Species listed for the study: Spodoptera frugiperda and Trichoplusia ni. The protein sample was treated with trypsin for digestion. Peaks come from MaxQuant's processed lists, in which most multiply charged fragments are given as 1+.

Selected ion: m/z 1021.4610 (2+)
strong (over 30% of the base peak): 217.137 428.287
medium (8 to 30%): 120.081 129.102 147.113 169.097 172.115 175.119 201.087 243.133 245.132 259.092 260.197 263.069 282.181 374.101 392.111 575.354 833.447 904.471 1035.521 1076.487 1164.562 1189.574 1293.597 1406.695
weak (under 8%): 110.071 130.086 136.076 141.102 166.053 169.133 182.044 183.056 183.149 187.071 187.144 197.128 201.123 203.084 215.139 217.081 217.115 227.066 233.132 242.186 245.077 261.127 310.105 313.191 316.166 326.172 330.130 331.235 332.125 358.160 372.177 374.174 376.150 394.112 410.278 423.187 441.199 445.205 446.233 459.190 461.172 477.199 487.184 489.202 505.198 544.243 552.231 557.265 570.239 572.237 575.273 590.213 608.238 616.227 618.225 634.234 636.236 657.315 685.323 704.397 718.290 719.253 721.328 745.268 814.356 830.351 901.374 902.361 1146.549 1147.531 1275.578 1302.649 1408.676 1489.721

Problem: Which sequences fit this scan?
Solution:
- MLEDM(ox)LEEMAEEFPALK | confident, 98%

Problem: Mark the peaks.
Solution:
imm F: 120.08
y1-H2O: 129.10
y1-NH3: 130.09
internal-PA-CO: 141.10
y1: 147.11
internal-PA: 169.10
internal-AE: 201.09
internal-MA: 203.08
internal-LE-CO: 215.14
internal-ED-CO: 217.08
a2: 217.14
internal-ED-H2O: 227.07
internal-M(ox)L-CO: 233.13
y2-H2O: 242.19
internal-LE: 243.13
internal-ED: 245.08
b2: 245.13
internal-EE: 259.09
y2: 260.20
internal-M(ox)L: 261.13
internal-DM(ox): 263.07
internal-PAL: 282.18
internal-FPA: 316.17
internal-AEE: 330.13
y3: 331.24
internal-EMA: 332.13
internal-LED: 358.16
internal-LEE: 372.18
internal-EDM(ox)-H2O: 374.10
b3: 374.17
internal-EDM(ox): 392.11
y4-H2O: 410.28
y4: 428.29
internal-EFPA: 445.21
internal-EEMA: 461.17
internal-AEEF: 477.20
b4: 489.20
internal-LEDM(ox): 505.20
b5-CH4SO: 572.24
y5: 575.35
a5: 608.24
b5-H2O: 618.23
b5: 636.24
b6-CH4SO: 685.32
y6: 704.40
y7: 833.45
y8: 904.47
y9: 1035.52
y10-H2O: 1146.55
y10-NH3: 1147.53
y10: 1164.56
y11: 1293.60
y12: 1406.70
y13-CH4SO: 1489.72

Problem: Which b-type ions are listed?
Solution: b2, b3, b4 and b5.

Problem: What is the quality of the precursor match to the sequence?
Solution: Taking 1021.4620 as the calculated m/z, the error equals -1.0 ppm.

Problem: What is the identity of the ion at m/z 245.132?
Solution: m/z 245.132 is due to b2, that is, the first 2 residues (ML), charge 1+.